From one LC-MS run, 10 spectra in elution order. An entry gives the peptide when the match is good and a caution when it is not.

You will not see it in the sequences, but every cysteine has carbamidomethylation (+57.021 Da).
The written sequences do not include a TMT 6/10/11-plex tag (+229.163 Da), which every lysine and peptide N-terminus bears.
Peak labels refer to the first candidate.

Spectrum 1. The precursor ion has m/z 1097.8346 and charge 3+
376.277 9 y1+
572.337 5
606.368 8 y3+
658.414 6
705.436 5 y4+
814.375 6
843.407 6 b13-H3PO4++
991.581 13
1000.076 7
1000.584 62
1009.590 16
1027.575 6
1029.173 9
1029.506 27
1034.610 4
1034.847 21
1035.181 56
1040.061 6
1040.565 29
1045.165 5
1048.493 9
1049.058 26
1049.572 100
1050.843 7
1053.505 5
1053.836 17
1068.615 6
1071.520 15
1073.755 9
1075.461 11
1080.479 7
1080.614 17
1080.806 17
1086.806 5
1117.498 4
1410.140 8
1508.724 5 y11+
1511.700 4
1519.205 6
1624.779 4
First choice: NAQNNTTNNRVCS[Phospho]SNCGEQQVTEK, unlikely, 35% / NAQNNT[Phospho]TNNRVCSSNCGEQQVTEK, unlikely, 15% / NAQNNTT[Phospho]NNRVCSSNCGEQQVTEK, unlikely, 10%
The doubt is over which residue is modified.

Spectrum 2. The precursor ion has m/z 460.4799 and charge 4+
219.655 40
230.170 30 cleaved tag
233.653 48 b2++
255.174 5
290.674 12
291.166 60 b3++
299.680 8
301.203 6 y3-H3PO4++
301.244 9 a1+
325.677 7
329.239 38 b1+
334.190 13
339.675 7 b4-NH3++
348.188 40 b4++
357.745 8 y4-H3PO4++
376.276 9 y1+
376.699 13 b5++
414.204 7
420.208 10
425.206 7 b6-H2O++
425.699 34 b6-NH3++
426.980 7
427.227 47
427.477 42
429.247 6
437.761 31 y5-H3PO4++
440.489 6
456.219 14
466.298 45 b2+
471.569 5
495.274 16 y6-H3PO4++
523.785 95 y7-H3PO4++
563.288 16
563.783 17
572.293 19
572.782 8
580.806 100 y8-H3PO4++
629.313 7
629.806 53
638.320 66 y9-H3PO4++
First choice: VHDNGDCLS[Phospho]RK, confident, 99%
Mods: phosphorylation on S9
Elemental formula: C67[13C]8H126N21[15N]2O26PS
Precursor error: -0.4 ppm
Intensity explained: 65%
Bond coverage: 6 of 10

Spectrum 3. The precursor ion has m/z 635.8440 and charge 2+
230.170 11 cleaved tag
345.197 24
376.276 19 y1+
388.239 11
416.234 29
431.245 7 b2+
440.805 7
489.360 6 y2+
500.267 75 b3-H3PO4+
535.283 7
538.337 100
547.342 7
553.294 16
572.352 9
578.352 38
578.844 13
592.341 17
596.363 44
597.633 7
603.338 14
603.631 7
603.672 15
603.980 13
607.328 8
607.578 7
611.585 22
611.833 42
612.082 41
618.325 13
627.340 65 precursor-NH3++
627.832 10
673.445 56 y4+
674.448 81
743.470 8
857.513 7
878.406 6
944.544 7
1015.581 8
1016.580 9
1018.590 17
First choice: SNS[Phospho]PSLK, confident, 98%
Mods: phosphorylation on S3
Elemental formula: C46[13C]8H94N11[15N]2O19P
Precursor error: -0.1 ppm
Intensity explained: 26%
Bond coverage: 4 of 6
From protein: SET domain protein, putative (PF3D7_0827800, Q8IBB0)
Species: Plasmodium falciparum

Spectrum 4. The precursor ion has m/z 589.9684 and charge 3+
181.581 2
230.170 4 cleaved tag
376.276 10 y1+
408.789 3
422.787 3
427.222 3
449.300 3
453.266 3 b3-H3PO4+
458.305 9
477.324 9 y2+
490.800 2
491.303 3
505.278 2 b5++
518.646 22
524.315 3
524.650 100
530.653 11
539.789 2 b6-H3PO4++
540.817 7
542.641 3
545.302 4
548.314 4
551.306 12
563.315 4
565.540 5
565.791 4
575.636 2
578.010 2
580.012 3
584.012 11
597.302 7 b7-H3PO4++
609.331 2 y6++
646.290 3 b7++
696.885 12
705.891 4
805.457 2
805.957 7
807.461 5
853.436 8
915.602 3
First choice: PGS[Phospho]TKS[Phospho]DTK, probable, 85% / PGS[Phospho]T[Phospho]KSDTK, unlikely, 5%
The doubt is over which residue is modified.
Mods: phosphorylation on S3 and phosphorylation on S6
Elemental formula: C61[13C]12H127N14[15N]3O28P2
Precursor error: +0.5 ppm
Intensity explained: 14%
Bond coverage: 4 of 8
From protein: DNA/RNA-binding protein ALBA2 (ALBA2, Q8IDN4)
Species: Plasmodium falciparum

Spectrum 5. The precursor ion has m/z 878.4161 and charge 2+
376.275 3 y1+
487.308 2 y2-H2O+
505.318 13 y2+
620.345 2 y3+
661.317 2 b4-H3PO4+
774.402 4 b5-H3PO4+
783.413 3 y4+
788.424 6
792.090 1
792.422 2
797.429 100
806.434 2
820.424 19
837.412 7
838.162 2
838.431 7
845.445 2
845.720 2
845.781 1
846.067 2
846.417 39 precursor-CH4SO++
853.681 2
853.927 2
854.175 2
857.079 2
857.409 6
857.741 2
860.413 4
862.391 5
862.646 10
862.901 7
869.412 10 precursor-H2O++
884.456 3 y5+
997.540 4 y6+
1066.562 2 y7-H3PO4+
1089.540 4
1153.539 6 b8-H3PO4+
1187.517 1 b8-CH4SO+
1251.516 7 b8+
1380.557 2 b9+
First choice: SQM[Oxidation]S[Phospho]ITYDEK, likely, 75% / S[Phospho]QM[Oxidation]SITYDEK, unlikely, 25%
The doubt is over which residue is modified.
From protein: CCAAT-box DNA binding protein subunit B (PF3D7_0829000, Q8IBC1)
Species: Plasmodium falciparum

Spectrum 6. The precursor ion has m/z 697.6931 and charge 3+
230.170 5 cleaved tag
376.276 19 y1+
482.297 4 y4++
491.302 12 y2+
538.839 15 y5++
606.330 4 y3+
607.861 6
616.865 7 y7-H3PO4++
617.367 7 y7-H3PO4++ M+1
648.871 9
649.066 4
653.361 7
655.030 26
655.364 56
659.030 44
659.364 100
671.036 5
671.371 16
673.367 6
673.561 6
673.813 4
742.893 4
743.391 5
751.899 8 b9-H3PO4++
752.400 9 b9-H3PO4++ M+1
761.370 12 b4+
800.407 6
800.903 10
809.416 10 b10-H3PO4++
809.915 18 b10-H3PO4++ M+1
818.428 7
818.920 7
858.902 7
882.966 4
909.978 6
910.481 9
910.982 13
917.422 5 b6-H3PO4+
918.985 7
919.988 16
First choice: ECLESS[Phospho]LKDDK, possible, 60% / ECLES[Phospho]SLKDDK, possible, 40%
The doubt is over which residue is modified.
From protein: Vacuolar protein sorting-associated protein 9, putative (PF3D7_0815800, Q8IAZ5)
Species: Plasmodium falciparum

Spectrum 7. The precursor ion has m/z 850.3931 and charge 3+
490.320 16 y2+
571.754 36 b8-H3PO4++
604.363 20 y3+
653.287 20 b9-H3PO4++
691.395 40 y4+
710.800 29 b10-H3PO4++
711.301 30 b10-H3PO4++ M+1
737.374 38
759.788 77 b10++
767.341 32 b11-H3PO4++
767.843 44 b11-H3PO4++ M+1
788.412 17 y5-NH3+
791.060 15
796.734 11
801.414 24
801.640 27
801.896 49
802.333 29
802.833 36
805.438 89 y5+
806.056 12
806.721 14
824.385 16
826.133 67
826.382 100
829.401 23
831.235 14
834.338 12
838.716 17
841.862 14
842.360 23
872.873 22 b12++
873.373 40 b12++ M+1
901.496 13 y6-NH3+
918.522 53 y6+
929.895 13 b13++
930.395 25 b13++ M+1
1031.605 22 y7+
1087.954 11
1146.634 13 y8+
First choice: SDM[Oxidation]IHDDT[Phospho]YDIINSNNK, likely, 65% / S[Phospho]DM[Oxidation]IHDDTYDIINSNNK, unlikely, 30%
The doubt is over which residue is modified.
From protein: Niemann-Pick type C1-related protein (NCR1, Q8I266)
Species: Plasmodium falciparum

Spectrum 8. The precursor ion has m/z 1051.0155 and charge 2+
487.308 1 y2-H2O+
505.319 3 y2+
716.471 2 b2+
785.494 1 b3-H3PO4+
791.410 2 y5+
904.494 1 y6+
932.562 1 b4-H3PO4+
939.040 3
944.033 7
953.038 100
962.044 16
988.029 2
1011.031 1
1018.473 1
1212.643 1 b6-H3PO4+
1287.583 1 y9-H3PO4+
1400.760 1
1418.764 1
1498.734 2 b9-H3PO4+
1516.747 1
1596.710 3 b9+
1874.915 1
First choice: KES[Phospho]FS[Phospho]INGDEK, probable, 90%
Mods: phosphorylation on S3 and phosphorylation on S5
Elemental formula: C77[13C]12H146N17[15N]3O33P2
Precursor error: +0.7 ppm
Intensity explained: 13%
Bond coverage: 4 of 10
From protein: Rhomboid-like protease (PF3D7_0506900, Q8I433)
Species: Plasmodium falciparum

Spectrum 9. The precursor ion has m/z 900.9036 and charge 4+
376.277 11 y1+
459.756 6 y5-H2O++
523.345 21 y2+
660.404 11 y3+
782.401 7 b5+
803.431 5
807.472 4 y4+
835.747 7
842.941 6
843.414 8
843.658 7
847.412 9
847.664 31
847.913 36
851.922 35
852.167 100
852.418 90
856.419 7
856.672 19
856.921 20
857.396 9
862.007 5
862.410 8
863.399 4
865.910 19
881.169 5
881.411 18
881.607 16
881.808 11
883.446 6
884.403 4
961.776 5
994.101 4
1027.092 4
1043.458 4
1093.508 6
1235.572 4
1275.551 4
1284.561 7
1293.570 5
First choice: HTNAEGRSRS[Phospho]S[Phospho]NNIYTNEEDEFHFK, unlikely, 20% / HTNAEGRS[Phospho]RSS[Phospho]NNIYTNEEDEFHFK, unlikely, 15% / HTNAEGRS[Phospho]RS[Phospho]SNNIYTNEEDEFHFK, unlikely, 15% / HTNAEGRSRS[Phospho]SNNIYT[Phospho]NEEDEFHFK, unlikely, 10%
The doubt is over which residue is modified.

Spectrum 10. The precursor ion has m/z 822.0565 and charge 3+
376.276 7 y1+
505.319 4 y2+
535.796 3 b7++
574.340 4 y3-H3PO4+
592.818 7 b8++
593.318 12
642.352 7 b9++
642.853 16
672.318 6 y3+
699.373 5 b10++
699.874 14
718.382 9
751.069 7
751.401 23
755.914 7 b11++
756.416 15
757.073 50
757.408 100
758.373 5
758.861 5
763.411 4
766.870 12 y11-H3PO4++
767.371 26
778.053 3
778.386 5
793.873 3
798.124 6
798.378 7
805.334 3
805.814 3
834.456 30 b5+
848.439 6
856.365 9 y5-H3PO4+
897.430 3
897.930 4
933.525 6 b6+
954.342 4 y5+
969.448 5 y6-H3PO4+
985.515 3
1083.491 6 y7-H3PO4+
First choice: NIYVDVHNVNIS[Phospho]DS[Phospho]EK, confident, 99%
Mods: phosphorylation on S12 and phosphorylation on S14
Elemental formula: C95[13C]8H166N24[15N]2O39P2
Precursor error: -0.5 ppm
Intensity explained: 27%
Bond coverage: 10 of 15
From protein: Tyrosine kinase-like protein, putative (PF3D7_0623800, C6KT74)
Species: Plasmodium falciparum

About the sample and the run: The analysed material came from Plasmodium falciparum 3D7. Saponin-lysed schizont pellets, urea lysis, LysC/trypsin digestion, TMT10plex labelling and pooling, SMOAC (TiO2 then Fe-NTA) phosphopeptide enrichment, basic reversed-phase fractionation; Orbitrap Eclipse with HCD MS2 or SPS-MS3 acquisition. The sample: strain: 3D7 DiCre PP7-HA:loxP; material: schizonts (saponin-lysed parasite pellet); medium: RPMI 1640 with Albumax II in human erythrocytes; extract: SMOAC phosphopeptide enrichment, basic reversed-phase fractionation; tmt channels: vehicle (DMSO) vs rapamycin-induced PP7 disruption, 5 each; fraction: fraction 4. The protein sample was treated with trypsin for digestion. Instrument: Orbitrap Eclipse, CID.